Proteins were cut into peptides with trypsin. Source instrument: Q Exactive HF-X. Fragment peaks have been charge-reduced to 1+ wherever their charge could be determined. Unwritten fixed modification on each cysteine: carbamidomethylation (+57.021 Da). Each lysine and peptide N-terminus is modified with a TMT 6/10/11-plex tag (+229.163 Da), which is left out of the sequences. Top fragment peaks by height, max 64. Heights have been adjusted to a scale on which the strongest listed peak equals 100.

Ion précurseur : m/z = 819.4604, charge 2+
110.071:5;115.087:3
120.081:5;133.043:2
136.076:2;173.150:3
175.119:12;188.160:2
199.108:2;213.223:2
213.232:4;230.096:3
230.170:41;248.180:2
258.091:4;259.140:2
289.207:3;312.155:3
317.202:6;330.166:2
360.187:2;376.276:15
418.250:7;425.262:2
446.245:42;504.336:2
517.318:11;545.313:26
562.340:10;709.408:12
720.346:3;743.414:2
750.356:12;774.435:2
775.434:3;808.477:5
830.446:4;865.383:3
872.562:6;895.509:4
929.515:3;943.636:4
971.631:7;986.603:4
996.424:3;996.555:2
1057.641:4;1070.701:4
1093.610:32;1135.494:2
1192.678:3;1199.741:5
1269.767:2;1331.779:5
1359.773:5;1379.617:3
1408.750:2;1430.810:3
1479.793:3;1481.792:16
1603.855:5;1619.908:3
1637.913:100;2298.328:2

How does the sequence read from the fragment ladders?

Given a precursor m/z of 819.4604 and a charge of 2+, the neutral mass equals 1636.906 Da.

y series read C-terminus first; origin at water plus a proton (19.018):
y1 376.276: +357.258 = K(+229.16)
y 562.340: +186.064 = perhaps W, or A + D, or E + G (order unknown)
y 709.408: +147.068 = F
y 808.477: +99.069 = V
y 895.509: +87.032 = S
y 996.555: +101.046 = T
y 1093.610: +97.055 = P
y 1192.678: +99.068 = V
Step from the last y ion to MH+: 445.24 = perhaps D + T, or E + S, after taking off the terminal +229.16 (order unknown)

The b ions, taken from the N-terminus, build up from a proton (1.007):
b1 317.202: +316.195 = S with the terminal +229.16
b2 446.245: +129.043 = E
b3 545.313: +99.068 = V
b5 743.414: +198.101 = perhaps P + T (order unknown)
b6 830.446: +87.032 = S
b7 929.515: +99.069 = V

Reading, N- to C-terminus: SEVPTSVF[186.064 Da]K (unresolved stretches are given as masses).

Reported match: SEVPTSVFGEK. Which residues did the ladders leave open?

GE weighs 186.064, for the gap of 186.064.
Peptide mass: 1636.908 Da (calculated).

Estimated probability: 0.99
Labelled peaks:
imm(F): 120.081
tag ion: 230.170
a1: 289.207
b1: 317.202
y1: 376.276
a2: 418.250
b2: 446.245
a3: 517.318
b3: 545.313
y3: 562.340
y4: 709.408
b5: 743.414
y5: 808.477
b6: 830.446
y6: 895.509
b7: 929.515
y7: 996.555
y8: 1093.610
y9: 1192.678
precursor: 1637.913